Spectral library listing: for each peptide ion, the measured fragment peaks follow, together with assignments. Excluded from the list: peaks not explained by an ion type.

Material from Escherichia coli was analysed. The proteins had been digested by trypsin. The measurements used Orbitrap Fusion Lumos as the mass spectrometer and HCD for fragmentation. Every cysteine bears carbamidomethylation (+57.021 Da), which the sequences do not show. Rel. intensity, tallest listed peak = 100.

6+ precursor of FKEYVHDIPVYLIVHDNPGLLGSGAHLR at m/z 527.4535
-----
{270.825, 21} <y8^3+>
{277.165, 8} <y5^2+>
{288.204, 4} <y2>
{308.520, 7} <y9^3+>
{320.681, 18} <y6^2+>
{340.187, 9} <y7-18^2+>
{349.192, 100} <y7^2+>
{359.878, 17} <y11^3+>
{396.729, 8} <y8-18^2+>
{405.734, 92} <y8^2+>
{425.263, 8} <y3>
{460.221, 7} <b7^2+>
{462.277, 32} <y9^2+>
{481.922, 6} <y14^3+>
{490.787, 5} <y10^2+>
{514.945, 21} <y15^3+>
{516.763, 40} <b8^2+>
{524.616, 9} <p-17^6+>
{524.783, 10} <p-17^6+ iso1>
{524.950, 30} <p-17^6+ iso2>
{539.314, 5} <y11^2+>
{552.639, 37} <y16^3+>
{553.323, 13} <y5>
{565.289, 21} <b9^2+>
{590.334, 41} <y17^3+>
{614.824, 68} <b10^2+>
{640.354, 14} <y6>
{644.689, 24} <y18^3+>
{695.029, 56} <b17^3+>
{695.363, 92} <b17^3+ iso1>
{696.356, 39} <b11^2+>
{697.375, 36} <y7>
{722.379, 7} <y14^2+>
{746.387, 49} <b19^3+>
{752.898, 17} <b12^2+>
{784.081, 5} <b20^3+>
{810.460, 7} <y8>
{1032.518, 16} <b8>
{1042.039, 14} <b17^2+>
{1042.540, 23} <b17^2+ iso1>
{1119.076, 29} <b19^2+>
-----
ID confidence: very high, 99%

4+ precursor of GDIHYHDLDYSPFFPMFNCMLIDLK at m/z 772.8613
-----
{201.106, 10} <internal PM-28>
{217.134, 12} <internal PF-28>
{229.101, 10} <internal PM>
{245.129, 11} <internal PF>
{260.198, 21} <y2>
{375.225, 27} <y3>
{376.170, 6} <internal FPM>
{392.198, 6} <internal PFF>
{488.310, 18} <y4>
{490.214, 8} <internal PMFN>
{503.758, 6} <y8^2+>
{533.735, 9} <b9^2+>
{569.921, 5} <b14^3+>
{570.256, 6} <b14^3+ iso1>
{577.293, 11} <y9^2+>
{601.394, 16} <y5>
{602.273, 20} <b15^3+>
{615.267, 10} <b10^2+>
{649.778, 35} <b11-18^2+>
{658.783, 40} <b11^2+>
{682.827, 9} <y11-17^2+>
{691.340, 79} <y11^2+>
{698.305, 15} <b12-18^2+>
{707.310, 28} <b12^2+>
{732.435, 19} <y6>
{764.875, 12} <y12^2+>
{768.606, 5} <p-17^4+>
{768.854, 7} <p-17^4+ iso1>
{780.844, 88} <b13^2+>
{854.379, 100} <b14^2+>
{892.466, 21} <y7>
{902.904, 10} <b15^2+>
{968.425, 25} <b16^2+>
{1006.509, 41} <y8>
{1041.962, 8} <b17^2+>
{1066.463, 9} <b9>
{1136.553, 5} <y9-17>
{1153.578, 43} <y9>
{1178.997, 5} <b19^2+>
{1229.527, 13} <b10>
{1284.619, 13} <y10>
{1298.547, 16} <b11-18>
{1316.558, 25} <b11>
{1364.647, 5} <y11-17>
{1381.672, 34} <y11>
{1707.750, 5} <b14>
-----
ID confidence: very high, 99%

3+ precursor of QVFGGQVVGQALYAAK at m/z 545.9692
-----
{186.088, 5} <internal GQ>
{200.140, 4} <a2>
{218.150, 4} <y2>
{228.135, 4} <b2>
{289.188, 8} <y3>
{390.178, 5} <internal FGGQ>
{411.231, 5} <y8^2+>
{452.252, 14} <y4>
{460.765, 12} <y9^2+>
{489.247, 5} <b5>
{565.336, 14} <y5>
{599.296, 8} <b6-18>
{600.280, 8} <b6-17>
{617.307, 38} <b6>
{636.374, 22} <y6>
{688.380, 4} <a7>
{698.364, 12} <b7-18>
{699.349, 9} <b7-17>
{716.375, 49} <b7>
{764.433, 15} <y7>
{804.429, 5} <y8-17>
{815.444, 5} <b8>
{821.454, 100} <y8>
{920.523, 27} <y9>
-----
ID confidence: very high, 99%